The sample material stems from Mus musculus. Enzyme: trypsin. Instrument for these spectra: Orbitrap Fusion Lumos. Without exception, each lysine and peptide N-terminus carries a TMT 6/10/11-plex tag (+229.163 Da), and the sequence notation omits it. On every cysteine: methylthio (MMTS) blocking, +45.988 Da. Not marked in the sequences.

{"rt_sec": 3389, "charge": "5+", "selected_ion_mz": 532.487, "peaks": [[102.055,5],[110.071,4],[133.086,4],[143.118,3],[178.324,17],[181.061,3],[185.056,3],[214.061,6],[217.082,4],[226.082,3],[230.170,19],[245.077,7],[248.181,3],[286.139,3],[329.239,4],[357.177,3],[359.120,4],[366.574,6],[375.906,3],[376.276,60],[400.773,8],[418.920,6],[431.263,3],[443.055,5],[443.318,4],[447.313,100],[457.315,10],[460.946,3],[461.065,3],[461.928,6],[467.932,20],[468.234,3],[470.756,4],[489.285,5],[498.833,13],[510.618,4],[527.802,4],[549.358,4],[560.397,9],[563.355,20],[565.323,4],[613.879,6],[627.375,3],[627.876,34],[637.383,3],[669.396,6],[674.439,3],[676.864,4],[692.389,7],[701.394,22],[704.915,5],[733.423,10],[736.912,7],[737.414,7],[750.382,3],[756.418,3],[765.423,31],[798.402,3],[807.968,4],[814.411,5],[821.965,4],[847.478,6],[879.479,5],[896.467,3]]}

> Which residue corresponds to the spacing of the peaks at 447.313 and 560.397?
It works out to 113.084, which fits leucine or isoleucine (L/I) (residue mass 113.084).

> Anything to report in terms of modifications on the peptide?
Yes, as follows: phosphorylation on T5 and oxidation on M8.

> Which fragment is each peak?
[(102.055, "immonium E"), (217.082, "internal DE-CO"), (230.170, "cleaved tag"), (245.077, "internal DE"), (286.139, "internal GLD"), (329.239, "b1+"), (357.177, "internal ENI"), (359.120, "internal DEN"), (376.276, "y1+"), (400.773, "b3++"), (447.313, "y2+"), (457.315, "b4++"), (498.833, "b5-H3PO4++"), (560.397, "y3+"), (563.355, "b6-H3PO4++"), (627.876, "b7-H3PO4++"), (674.439, "y4+"), (676.864, "b7++"), (701.394, "b8-H3PO4++"), (736.912, "b9-H3PO4++"), (737.414, "b9-H3PO4++ 13C"), (750.382, "b8++"), (765.423, "b10-H3PO4++"), (814.411, "b10++"), (821.965, "b11-H3PO4++"), (879.479, "b12-H3PO4++")]

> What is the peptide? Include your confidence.
VKNLT[Phospho]EEM[Oxidation]AGLDENIAK
Match confidence: confident

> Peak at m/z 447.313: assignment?
The ion at m/z 447.313 is y2+, corresponding to the last 2 residues (AK), charge 1+.